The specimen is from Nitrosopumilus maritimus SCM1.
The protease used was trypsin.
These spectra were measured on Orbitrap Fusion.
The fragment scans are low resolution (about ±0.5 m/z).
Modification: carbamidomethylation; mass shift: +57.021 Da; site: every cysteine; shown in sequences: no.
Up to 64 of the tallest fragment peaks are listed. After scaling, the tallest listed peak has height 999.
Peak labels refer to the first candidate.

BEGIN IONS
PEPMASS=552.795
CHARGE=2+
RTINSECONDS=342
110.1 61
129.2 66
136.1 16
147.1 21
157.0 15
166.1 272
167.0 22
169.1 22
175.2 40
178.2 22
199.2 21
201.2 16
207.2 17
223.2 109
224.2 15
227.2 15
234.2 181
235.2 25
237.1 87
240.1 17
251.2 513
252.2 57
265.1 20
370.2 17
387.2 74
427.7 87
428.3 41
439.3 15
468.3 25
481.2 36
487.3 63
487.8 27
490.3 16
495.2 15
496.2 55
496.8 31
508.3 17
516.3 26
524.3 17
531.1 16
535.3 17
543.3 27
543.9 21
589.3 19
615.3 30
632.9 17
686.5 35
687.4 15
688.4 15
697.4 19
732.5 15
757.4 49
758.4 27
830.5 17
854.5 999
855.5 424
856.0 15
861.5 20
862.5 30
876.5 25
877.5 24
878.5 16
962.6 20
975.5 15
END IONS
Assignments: 110.1 [imm. H] | 175.2 [y1] | 223.2 [a2] | 234.2 [b2-NH3] | 251.2 [b2] | 387.2 [y3] | 427.7 [y8^2+] | 496.2 [y9^2+] | 516.3 [y4] | 543.9 [prec-H2O^2+] | 615.3 [y5] | 686.5 [y6] | 687.4 [y6 isotope] | 757.4 [y7] | 758.4 [y7 isotope] | 854.5 [y8] | 855.5 [y8 isotope]
What it could be:
  IHPAAVEPDR [very high]
Modified residues: none; Share of listed intensity explained: 66%; Bond coverage: 8 of 9; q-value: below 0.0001; Source protein: Metal cation transporter (Nmar_1662, A9A1P3); Species: Nitrosopumilus maritimus; Residues the ladder does not order: P8-D9